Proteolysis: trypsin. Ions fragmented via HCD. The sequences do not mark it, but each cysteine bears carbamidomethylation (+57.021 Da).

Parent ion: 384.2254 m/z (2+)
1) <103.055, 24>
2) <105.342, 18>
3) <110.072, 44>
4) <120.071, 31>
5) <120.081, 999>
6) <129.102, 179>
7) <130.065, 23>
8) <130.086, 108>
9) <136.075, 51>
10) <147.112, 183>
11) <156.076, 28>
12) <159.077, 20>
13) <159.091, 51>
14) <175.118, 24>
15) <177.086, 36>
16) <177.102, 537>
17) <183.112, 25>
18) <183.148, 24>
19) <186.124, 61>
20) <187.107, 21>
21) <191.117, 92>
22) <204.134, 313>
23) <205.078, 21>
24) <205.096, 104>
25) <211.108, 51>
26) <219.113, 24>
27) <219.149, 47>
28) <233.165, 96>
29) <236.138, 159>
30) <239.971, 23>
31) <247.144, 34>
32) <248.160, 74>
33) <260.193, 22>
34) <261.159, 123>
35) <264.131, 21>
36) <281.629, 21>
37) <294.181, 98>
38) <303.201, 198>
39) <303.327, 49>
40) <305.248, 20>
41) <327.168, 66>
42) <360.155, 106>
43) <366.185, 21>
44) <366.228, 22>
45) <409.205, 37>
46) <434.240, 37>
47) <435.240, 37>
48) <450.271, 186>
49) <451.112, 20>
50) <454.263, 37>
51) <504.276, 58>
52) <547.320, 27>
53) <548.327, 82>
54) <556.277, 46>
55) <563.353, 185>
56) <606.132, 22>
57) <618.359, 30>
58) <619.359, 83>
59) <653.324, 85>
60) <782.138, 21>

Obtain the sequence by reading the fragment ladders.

The precursor at m/z 384.2254 with charge 2+ has a neutral mass of 766.436 Da.

y ions in order from the C-terminus, measured from water plus a proton (19.018):
y1 147.112: +128.094 = K
y2 204.134: +57.022 = G
y3 303.201: +99.067 = V
y4 450.271: +147.070 = F
y5 563.353: +113.082 = L/I
MH+ - last y ion: 204.09 = possibly F + G

What the steps support is <gap 204.09>LFVGK; they leave the rest open. L = Leu or Ile.

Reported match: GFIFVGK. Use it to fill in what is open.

Gap 204.09 -> GF (204.090)
The whole peptide comes to 766.438 Da, against 766.436 measured.

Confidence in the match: very high
Labelled peaks: 147.112: y1 +K, 204.134: y2 +G, 303.201: y3 +V, 450.271: y4 +F, 563.353: y5 +I, 205.096: b2 +GF, 129.102: y1-18, 130.086: y1-17, 186.124: y2-18, 187.107: y2-17, 177.102: a2, 219.149: internal-FV-28, 233.165: internal-FI-28, 247.144: internal-FV, 261.159: internal-FI, 120.081: imm F